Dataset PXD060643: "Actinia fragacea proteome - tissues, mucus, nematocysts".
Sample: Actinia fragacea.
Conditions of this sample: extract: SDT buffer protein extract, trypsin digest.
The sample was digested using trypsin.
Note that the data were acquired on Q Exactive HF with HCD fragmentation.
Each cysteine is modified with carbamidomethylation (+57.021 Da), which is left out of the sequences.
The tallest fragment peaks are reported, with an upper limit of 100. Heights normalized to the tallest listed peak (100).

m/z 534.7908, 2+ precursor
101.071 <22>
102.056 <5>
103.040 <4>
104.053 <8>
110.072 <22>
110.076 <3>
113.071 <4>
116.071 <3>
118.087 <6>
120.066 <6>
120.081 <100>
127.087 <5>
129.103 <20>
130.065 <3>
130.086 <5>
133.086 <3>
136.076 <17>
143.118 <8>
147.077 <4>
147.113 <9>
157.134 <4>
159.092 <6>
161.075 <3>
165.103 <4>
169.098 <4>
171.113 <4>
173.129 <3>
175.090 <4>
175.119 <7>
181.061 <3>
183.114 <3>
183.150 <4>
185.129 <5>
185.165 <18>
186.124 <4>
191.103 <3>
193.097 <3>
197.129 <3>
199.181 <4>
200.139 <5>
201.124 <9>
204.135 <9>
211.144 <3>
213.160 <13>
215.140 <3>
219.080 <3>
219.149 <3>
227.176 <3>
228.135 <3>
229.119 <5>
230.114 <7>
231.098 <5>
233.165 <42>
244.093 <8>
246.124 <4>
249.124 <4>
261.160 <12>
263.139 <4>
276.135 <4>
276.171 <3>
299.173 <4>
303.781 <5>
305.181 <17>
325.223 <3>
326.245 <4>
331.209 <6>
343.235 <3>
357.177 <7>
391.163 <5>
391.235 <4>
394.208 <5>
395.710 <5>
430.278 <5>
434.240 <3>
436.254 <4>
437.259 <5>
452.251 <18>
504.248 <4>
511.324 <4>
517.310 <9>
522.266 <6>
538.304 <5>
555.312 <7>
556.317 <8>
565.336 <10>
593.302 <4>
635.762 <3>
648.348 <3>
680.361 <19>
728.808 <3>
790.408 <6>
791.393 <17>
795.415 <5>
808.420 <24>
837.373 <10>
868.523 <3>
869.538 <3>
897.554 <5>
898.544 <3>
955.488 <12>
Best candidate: LFQDIFTGK [confident]
PTMs: none
Molecular formula: C51H77N11O14
Monoisotopic mass: 1067.5651 Da
Error: +1.8 ppm
Cleavages seen: 8 of 8
Protein match: Translationally-controlled tumor protein homolog (LOC116291963, A0A6P8HQX1)
Termini: one end was not made by the enzyme
Order taken from the database: none
Peak identities: immonium Q (101.071), immonium F (120.081), y1-H2O (129.103), y1-NH3 (130.086), y1 (147.113), y2-H2O (186.124), internal-DI-CO (201.124), y2 (204.135), internal-DI (229.119), a2 (233.165), internal-QD (244.093), internal-FT (249.124), b2 (261.160), internal-FQ (276.135), y3 (305.181), internal-QDI (357.177), internal-FQD (391.163), y7-H2O++ (395.710), y4-H2O (434.240), y4 (452.251), b4 (504.248), y5 (565.336), y6 (680.361), y7-H2O (790.408), y7-NH3 (791.393), y7 (808.420), y8 (955.488)